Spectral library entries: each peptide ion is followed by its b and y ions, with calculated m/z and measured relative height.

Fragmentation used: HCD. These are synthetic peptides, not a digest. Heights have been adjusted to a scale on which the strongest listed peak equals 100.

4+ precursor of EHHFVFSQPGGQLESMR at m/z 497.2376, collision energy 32
175.119/25 = y(1)
267.109/6 = b(2)
276.122/1 = b(4)++
306.159/8 = y(2)
318.163/4 = y(5)++
325.656/5 = b(5)++
338.159/1 = b(8)+++
389.517/3 = b(10)+++
393.191/67 = y(3)
399.190/13 = b(6)++
404.168/15 = b(3)
408.525/2 = b(11)+++
442.706/17 = b(7)++
451.211/14 = b(12)+++
487.740/19 = y(9)++
506.735/45 = b(8)++
522.234/100 = y(4)
551.236/17 = b(4)
555.262/3 = b(9)++
583.773/4 = b(10)++
612.283/4 = b(11)++
635.318/73 = y(5)
650.305/29 = b(5)
676.313/3 = b(12)++
763.377/9 = y(6)
797.373/15 = b(6)
820.398/18 = y(7)
877.420/13 = y(8)
884.405/6 = b(7)
974.472/5 = y(9)
1012.464/14 = b(8)
1223.559/2 = b(11)

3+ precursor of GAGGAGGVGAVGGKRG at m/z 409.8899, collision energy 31
129.066/41 = b(2)
186.087/18 = b(3)
232.140/4 = y(2)
237.643/5 = y(5)++
243.109/16 = b(4)
287.177/8 = y(6)++
314.146/3 = b(5)
322.696/5 = y(7)++
351.206/28 = y(8)++
360.235/3 = y(3)
400.741/14 = y(9)++
417.257/9 = y(4)
429.251/20 = y(10)++
457.762/75 = y(11)++
474.278/64 = y(5)
493.281/17 = y(12)++
521.791/15 = y(13)++
527.257/2 = b(8)
550.302/44 = y(14)++
573.347/38 = y(6)
644.384/18 = y(7)
701.405/100 = y(8)
800.474/10 = y(9)
857.495/7 = y(10)
914.517/9 = y(11)

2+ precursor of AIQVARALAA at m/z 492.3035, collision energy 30
161.092/29 = y(2)
185.128/39 = b(2)
313.187/31 = b(3)
320.200/8 = b(6)++
345.213/2 = y(4)
355.719/12 = b(7)++
400.243/6 = y(8)++
412.255/6 = b(4)
456.785/1 = y(9)++
483.293/5 = b(5)
501.314/9 = y(5)
572.352/56 = y(6)
639.394/11 = b(6)
671.420/76 = y(7)
710.431/30 = b(7)
799.478/100 = y(8)
823.515/23 = b(8)
894.552/5 = b(9)

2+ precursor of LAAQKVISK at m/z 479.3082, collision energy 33
147.113/100 = y(1)
185.128/74 = b(2)
234.145/51 = y(2)
256.166/14 = b(3)
347.229/22 = y(3)
351.729/5 = y(6)++
384.224/8 = b(4)
387.248/59 = y(7)++
406.255/5 = b(8)++
422.766/70 = y(8)++
446.297/27 = y(4)
512.319/6 = b(5)
574.392/48 = y(5)
611.388/34 = b(6)
702.451/30 = y(6)
724.472/7 = b(7)
773.488/84 = y(7)
811.504/4 = b(8)
844.525/46 = y(8)

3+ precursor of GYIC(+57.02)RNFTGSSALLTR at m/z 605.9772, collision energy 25
175.119/2 = y(1)
221.092/17 = b(2)
276.167/10 = y(2)
330.706/2 = y(6)++
334.176/8 = b(3)
374.222/5 = y(7)++
389.251/32 = y(3)
453.256/7 = y(9)++
456.213/10 = b(7)++
502.335/45 = y(4)
506.737/22 = b(8)++
535.248/6 = b(9)++
573.372/37 = y(5)
578.764/5 = b(10)++
622.280/2 = b(11)++
650.308/3 = b(5)
657.798/5 = b(12)++
660.404/40 = y(6)
661.862/14 = y(12)++
714.340/2 = b(13)++
741.878/92 = y(13)++
747.436/25 = y(7)
764.351/15 = b(6)
798.420/87 = y(14)++
804.457/100 = y(8)
905.505/32 = y(9)
911.419/19 = b(7)
1012.467/9 = b(8)
1069.488/7 = b(9)
1156.520/2 = b(10)

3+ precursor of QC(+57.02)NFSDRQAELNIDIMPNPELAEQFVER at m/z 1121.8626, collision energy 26
175.119/4 = y(1)
289.096/4 = b(2)
304.162/4 = y(2)
403.230/6 = y(3)
550.298/2 = y(4)
609.312/20 = y(10)++
618.757/6 = b(10)++
675.299/6 = b(11)++
678.357/4 = y(5)
714.859/31 = y(12)++
732.320/17 = b(12)++
780.380/26 = y(13)++
788.862/9 = b(13)++
807.400/9 = y(6)
846.376/52 = b(14)++
878.437/13 = y(7)
894.435/13 = y(15)++
902.918/17 = b(15)++
968.438/6 = b(16)++
991.521/11 = y(8)
1064.541/4 = y(18)++
1217.616/39 = y(10)
1236.506/6 = b(10)
1349.590/9 = b(11)
1428.712/100 = y(12)
1463.633/4 = b(12)
1559.752/15 = y(13)
1787.863/6 = y(15)
1804.828/4 = b(15)
1935.869/7 = b(16)

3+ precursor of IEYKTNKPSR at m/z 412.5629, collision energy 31
175.119/14 = y(1)
180.106/5 = y(3)++
243.134/10 = b(2)
262.151/6 = y(2)
301.174/4 = y(5)++
351.698/1 = y(6)++
359.204/100 = y(3)
415.746/14 = y(7)++
487.299/32 = y(4)
497.277/24 = y(8)++
534.292/4 = b(4)
561.799/18 = y(9)++
601.342/65 = y(5)
635.340/2 = b(5)
702.389/20 = y(6)
830.484/4 = y(7)

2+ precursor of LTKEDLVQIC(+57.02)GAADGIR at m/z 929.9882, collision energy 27
175.119/13 = y(1)
343.234/4 = b(3)
345.224/66 = y(3)
460.251/6 = y(4)
472.277/27 = b(4)
531.289/6 = y(5)
587.304/30 = b(5)
659.347/25 = y(7)
700.388/27 = b(6)
799.456/44 = b(7)
819.378/73 = y(8)
822.922/41 = y(15)++
873.446/16 = y(16)++
927.515/15 = b(8)
932.462/52 = y(9)
1040.599/24 = b(9)
1060.520/100 = y(10)
1159.589/64 = y(11)
1200.629/4 = b(10)
1272.673/25 = y(12)
1387.700/26 = y(13)
1514.752/12 = b(14)
1516.742/22 = y(14)

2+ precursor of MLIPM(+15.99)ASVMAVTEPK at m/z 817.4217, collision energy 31
147.113/2 = y(1)
244.166/27 = y(2)
245.132/53 = b(2)
358.216/4 = b(3)
373.208/1 = y(3)
474.256/6 = y(4)
573.324/4 = y(5)
590.291/1 = y(11)++
638.817/100 = y(12)++
644.361/6 = y(6)
695.359/6 = y(13)++
775.402/9 = y(7)
874.470/6 = y(8)
961.502/11 = y(9)
1032.539/20 = y(10)
1179.575/5 = y(11)
1276.628/27 = y(12)

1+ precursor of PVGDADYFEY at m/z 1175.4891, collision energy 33
197.128/32 = b(2)
254.150/18 = b(3)
369.177/93 = b(4)
458.192/15 = y(3)
555.241/100 = b(6)
621.255/5 = y(4)
718.304/30 = b(7)
865.373/10 = b(8)
994.415/9 = b(9)